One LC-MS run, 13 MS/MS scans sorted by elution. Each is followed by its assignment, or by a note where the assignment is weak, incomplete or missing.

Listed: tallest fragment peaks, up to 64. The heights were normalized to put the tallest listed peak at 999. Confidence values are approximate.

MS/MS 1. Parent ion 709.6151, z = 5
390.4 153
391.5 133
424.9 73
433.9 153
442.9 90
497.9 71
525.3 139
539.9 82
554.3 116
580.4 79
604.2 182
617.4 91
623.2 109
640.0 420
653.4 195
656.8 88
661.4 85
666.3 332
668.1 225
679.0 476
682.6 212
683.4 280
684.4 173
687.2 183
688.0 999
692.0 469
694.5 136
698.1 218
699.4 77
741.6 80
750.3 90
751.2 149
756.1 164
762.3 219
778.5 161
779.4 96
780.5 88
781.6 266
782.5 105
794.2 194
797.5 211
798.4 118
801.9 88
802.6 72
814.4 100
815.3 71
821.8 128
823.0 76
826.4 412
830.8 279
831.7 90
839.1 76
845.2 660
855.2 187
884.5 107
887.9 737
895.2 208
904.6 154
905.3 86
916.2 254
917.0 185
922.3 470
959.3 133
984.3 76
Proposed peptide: no confident match

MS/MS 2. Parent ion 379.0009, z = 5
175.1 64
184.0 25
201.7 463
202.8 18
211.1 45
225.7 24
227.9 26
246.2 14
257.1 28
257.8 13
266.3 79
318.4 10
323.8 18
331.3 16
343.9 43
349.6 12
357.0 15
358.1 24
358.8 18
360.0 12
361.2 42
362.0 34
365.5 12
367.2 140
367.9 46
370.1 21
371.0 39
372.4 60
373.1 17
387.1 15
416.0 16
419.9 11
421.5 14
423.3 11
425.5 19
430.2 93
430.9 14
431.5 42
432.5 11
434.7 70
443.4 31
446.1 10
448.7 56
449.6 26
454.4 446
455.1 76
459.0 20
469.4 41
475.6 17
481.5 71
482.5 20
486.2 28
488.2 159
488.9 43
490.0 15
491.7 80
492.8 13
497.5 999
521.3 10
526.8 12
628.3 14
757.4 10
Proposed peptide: unassigned

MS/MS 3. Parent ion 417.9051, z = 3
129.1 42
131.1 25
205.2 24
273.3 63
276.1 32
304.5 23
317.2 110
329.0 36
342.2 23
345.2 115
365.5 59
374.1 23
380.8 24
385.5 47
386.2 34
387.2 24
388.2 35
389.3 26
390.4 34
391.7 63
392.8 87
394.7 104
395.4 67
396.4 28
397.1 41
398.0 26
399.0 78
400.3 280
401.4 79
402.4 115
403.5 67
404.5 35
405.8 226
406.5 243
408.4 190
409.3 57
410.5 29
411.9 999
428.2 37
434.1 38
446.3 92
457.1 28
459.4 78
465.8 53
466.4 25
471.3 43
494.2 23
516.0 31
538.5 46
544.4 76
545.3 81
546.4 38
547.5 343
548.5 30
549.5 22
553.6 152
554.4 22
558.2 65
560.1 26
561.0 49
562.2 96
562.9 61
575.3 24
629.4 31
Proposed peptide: GTYKEKVEIGK
ID confidence: uncertain
Alternatives: -
Peak labels:
317.2  y3
446.3  y4
545.3  y5
547.5  y9(2+)
553.6  b10(2+)
345.2  b6-H2O(2+)
394.7  b7-H2O(2+)
411.9  precursor-H2O(3+)
546.4  y5 M+1

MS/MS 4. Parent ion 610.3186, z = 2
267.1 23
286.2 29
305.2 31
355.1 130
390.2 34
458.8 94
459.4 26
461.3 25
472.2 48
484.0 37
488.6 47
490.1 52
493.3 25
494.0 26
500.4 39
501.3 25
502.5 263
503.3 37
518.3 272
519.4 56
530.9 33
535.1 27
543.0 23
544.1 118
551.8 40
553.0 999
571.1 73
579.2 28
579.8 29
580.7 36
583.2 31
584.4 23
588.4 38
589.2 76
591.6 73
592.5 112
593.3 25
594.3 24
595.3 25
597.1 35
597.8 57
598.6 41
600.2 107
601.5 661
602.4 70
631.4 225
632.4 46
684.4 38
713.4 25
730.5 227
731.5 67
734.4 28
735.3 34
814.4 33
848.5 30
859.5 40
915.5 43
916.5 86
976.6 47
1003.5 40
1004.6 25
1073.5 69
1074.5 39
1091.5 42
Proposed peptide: DTSGEVLGRGTK
ID confidence: secure
Alternatives: -
Theoretical neutral mass: 1218.6204 Da
Peak labels:
305.2  y3
461.3  y4
518.3  y5
631.4  y6
730.5  y7
859.5  y8
916.5  y9
458.8  y9(2+)
1003.5  y10
502.5  y10(2+)
553.0  y11(2+)
490.1  b5
589.2  b6
915.5  b9
1073.5  b11
713.4  y7-NH3
544.1  y11-H2O(2+)
286.2  b3-H2O
472.2  b5-H2O
684.4  b7-H2O
601.5  precursor-H2O(2+)
519.4  y5 M+1
632.4  y6 M+1
731.5  y7 M+1
1004.6  y10 M+1
1074.5  b11 M+1

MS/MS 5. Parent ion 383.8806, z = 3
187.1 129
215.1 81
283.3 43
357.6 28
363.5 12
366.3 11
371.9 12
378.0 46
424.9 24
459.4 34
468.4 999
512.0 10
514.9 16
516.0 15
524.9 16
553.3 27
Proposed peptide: TLGEGNFGKVK
ID confidence: uncertain
Alternatives: -
Peak labels:
468.4  y9(2+)
215.1  b2
459.4  y9-H2O(2+)
187.1  a2
378.0  precursor-H2O(3+)

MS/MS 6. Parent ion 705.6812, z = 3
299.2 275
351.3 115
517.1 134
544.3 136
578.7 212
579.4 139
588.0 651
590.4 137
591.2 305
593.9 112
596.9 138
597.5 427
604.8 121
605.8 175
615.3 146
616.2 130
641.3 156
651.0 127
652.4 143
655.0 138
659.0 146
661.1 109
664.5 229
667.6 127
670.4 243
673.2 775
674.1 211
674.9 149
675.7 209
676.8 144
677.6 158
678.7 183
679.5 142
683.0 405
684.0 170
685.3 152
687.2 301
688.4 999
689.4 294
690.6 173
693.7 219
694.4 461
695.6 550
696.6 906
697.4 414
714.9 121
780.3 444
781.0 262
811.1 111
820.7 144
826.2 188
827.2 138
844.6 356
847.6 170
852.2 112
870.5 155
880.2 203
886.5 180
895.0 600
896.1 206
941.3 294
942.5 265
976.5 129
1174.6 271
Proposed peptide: YYTKGDAAAPTEEQLKSDK
ID confidence: secure
Alternatives: -
Theoretical neutral mass: 2114.0168 Da
Peak labels:
590.4  y5
847.6  y7
1174.6  y10
588.0  y10(2+)
659.0  y12(2+)
694.4  y13(2+)
780.3  y15(2+)
844.6  y16(2+)
895.0  y17(2+)
597.5  y17(3+)
870.5  b8
941.3  b9
811.1  b15-H2O(2+)
299.2  a2
976.5  y8 or y18(2+)

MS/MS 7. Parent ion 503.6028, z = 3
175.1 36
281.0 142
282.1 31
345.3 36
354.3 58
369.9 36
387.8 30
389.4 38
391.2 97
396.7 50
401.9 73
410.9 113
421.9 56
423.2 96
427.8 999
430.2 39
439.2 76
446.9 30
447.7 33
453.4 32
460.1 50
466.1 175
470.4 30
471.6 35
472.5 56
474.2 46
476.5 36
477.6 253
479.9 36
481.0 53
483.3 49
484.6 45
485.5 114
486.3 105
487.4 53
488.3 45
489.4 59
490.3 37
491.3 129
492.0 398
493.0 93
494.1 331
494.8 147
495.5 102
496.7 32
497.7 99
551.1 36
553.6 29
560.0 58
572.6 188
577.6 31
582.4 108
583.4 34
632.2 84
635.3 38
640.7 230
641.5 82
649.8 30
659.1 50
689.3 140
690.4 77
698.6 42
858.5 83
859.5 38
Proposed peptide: LDHNRALGQISER
ID confidence: secure
Alternatives: -
Theoretical neutral mass: 1507.7855 Da
Peak labels:
175.1  y1
391.2  y3
632.2  y5
689.3  y6
572.6  y10(2+)
640.7  y11(2+)
427.8  y11(3+)
466.1  y12(3+)
354.3  b6(2+)
410.9  b7(2+)
439.2  b8(2+)
494.1  b9-H2O(2+)
497.7  precursor-H2O(3+)
690.4  y6 M+1

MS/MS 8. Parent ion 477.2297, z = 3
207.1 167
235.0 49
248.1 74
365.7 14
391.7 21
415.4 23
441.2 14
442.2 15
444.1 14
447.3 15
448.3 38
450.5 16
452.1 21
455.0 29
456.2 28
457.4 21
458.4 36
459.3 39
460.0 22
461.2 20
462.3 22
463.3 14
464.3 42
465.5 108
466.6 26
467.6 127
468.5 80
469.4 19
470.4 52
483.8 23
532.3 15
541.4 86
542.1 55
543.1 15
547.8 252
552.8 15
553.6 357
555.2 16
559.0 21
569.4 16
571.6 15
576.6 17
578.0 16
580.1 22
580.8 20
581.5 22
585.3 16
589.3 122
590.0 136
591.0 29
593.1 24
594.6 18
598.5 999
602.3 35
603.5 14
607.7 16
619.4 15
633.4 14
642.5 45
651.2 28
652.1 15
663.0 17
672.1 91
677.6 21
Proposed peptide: SFNDHVKYYEK
ID confidence: secure
Alternatives: -
Theoretical neutral mass: 1428.6674 Da
Peak labels:
602.3  y4
483.8  y7(2+)
541.4  y8(2+)
598.5  y9(2+)
672.1  y10(2+)
235.0  b2
642.5  b10(2+)
589.3  y9-H2O(2+)
207.1  a2
603.5  y4 M+1

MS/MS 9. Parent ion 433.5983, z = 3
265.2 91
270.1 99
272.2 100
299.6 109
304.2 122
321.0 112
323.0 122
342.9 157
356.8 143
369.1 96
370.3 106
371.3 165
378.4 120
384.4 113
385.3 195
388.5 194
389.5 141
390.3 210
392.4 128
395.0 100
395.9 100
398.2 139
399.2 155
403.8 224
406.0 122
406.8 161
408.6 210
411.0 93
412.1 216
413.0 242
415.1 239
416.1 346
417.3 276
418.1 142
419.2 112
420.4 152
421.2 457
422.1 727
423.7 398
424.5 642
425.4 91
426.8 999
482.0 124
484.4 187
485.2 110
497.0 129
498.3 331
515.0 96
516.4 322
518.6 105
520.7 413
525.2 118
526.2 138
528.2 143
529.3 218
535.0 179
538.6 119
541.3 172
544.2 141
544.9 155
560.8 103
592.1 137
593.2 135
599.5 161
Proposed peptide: unknown

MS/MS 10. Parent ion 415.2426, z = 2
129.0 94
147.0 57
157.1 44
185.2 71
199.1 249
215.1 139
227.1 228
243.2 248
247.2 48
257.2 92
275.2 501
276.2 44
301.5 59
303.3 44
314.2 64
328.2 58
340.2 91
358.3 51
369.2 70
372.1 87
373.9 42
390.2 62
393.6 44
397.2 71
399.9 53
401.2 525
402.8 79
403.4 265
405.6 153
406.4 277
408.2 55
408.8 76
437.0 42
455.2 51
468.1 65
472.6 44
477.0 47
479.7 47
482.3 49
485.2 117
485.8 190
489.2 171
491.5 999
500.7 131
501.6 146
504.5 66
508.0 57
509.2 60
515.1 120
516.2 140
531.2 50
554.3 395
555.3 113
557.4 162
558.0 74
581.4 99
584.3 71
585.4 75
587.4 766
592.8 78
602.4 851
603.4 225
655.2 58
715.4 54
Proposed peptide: LEAIVER
ID confidence: favoured
Alternatives: -
Peak labels:
403.4  y3
516.2  y4
587.4  y5
243.2  b2
314.2  b3
215.1  a2
406.4  precursor-H2O(2+)

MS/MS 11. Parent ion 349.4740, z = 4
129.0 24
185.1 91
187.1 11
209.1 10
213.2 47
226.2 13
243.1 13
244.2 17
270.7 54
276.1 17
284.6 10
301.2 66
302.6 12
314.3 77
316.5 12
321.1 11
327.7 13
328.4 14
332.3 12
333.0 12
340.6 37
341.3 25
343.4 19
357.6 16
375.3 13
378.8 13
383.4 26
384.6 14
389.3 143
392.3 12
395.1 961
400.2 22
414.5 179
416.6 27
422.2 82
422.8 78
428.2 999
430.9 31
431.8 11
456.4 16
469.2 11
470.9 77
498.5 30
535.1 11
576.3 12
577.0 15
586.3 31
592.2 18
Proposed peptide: LVNKLLKGEVGPK
ID confidence: secure
Alternatives: -
Theoretical neutral mass: 1393.8657 Da
Peak labels:
301.2  y3
400.2  y4
586.3  y6
414.5  y8(2+)
470.9  y9(2+)
395.1  y11(3+)
428.2  y12(3+)
213.2  b2
341.3  b6(2+)
498.5  b9(2+)
129.0  y1-H2O
185.1  a2
389.3  y11-NH3(3+) or y11-H2O(3+)

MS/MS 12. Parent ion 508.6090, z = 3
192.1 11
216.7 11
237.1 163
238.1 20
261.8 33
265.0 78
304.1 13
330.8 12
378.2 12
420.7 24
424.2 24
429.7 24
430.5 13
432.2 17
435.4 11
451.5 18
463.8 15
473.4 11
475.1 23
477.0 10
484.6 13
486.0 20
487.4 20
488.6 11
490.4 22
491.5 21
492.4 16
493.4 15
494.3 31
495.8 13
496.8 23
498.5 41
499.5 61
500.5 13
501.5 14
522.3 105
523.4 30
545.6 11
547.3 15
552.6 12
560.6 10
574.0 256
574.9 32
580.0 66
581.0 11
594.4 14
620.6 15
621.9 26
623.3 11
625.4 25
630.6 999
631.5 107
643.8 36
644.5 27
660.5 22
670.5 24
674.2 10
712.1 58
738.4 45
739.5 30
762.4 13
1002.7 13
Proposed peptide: TYLGRPWKPYSR
ID confidence: probable
Alternatives: -
Theoretical neutral mass: 1522.8045 Da
Peak labels:
522.3  y4
261.8  y4(2+)
574.0  y9(2+)
630.6  y10(2+)
712.1  y11(2+)
265.0  b2
237.1  a2
523.4  y4 M+1

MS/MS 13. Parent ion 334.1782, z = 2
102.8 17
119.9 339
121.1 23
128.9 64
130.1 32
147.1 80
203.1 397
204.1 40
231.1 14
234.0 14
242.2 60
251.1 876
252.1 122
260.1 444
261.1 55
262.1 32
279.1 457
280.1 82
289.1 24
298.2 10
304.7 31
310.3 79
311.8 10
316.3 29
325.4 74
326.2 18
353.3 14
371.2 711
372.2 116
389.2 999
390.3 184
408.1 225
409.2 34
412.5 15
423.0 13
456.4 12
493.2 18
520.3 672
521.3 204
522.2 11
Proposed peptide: unidentified

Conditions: The biological source of the sample is Lathyrus oleraceus. The study compares root proteome responses of a highly symbiotically responsive pea genotype (k-8274) and a low-responsive genotype (k-3358) grown in non-sterile soil. Plants were left uninoculated, given mineral nitrogen, inoculated with rhizobia, or co-inoculated with rhizobia and arbuscular mycorrhizal fungi, and roots were harvested after four weeks. This deposit holds only a subset of runs (control and rhizobia plus AMF). Recorded for this sample: strain: k-8274 (cv. Vendevil, highly responsive); material: root; treatment: Rhizobium leguminosarum bv. viciae RCAM 1026 + arbuscular mycorrhizal fungi; time: 4 weeks growth; medium: non-sterile soil. The peptides come from proteins digested with trypsin. Tandem mass spectra were obtained on LTQ Orbitrap by means of CID fragmentation. Fragment tolerance: 0.5 m/z.